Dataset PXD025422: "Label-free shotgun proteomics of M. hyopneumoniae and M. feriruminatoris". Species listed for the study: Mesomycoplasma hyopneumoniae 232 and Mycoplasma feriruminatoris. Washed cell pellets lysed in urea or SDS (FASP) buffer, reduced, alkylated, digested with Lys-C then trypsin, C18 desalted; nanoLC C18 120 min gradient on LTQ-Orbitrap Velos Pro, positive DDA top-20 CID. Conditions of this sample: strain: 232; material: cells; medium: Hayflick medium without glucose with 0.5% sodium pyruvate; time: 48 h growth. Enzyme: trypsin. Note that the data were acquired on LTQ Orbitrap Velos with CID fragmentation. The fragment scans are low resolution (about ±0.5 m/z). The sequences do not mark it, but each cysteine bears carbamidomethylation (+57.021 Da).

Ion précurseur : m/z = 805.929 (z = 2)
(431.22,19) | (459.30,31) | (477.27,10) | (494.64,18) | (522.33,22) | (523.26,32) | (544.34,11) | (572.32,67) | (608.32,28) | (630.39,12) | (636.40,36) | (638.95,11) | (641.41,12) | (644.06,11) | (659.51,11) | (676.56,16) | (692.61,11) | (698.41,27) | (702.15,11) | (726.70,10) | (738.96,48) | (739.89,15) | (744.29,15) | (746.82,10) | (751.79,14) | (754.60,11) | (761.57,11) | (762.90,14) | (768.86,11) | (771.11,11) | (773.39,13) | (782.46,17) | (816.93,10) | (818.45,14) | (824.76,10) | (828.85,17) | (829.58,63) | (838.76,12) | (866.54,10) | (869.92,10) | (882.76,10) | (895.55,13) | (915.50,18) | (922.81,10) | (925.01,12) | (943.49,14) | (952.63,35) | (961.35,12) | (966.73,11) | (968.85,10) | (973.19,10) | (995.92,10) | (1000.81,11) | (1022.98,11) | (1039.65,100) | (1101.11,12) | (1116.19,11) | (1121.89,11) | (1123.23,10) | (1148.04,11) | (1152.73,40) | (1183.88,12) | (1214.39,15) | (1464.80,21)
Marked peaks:
m/z 522.33: y4
m/z 782.46: y6 +PY
m/z 895.55: y7 +L
m/z 952.63: y8 +G
m/z 1039.65: y9 +S
m/z 1152.73: y10 +I
m/z 459.30: b4
m/z 572.32: b5 +I
m/z 659.51: b6 +S
m/z 829.58: b8 +GL
m/z 1464.80: b13
m/z 641.41: b6-H2O
m/z 698.41: b7-H2O
m/z 431.22: a4
m/z 544.34: a5
Possible sequences:
1. [Gln->pyro-Glu]-QLAYISGLPYFDIK, probability 99%
Modifications: cyclisation to pyroglutamate on the N-terminus | Monoisotopic mass: 1609.8392 Da | Explained intensity: 42% | Bond coverage: 7 of 13 | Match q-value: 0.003 | Species: Mesomycoplasma hyopneumoniae | Observed mass: 1609.843 Da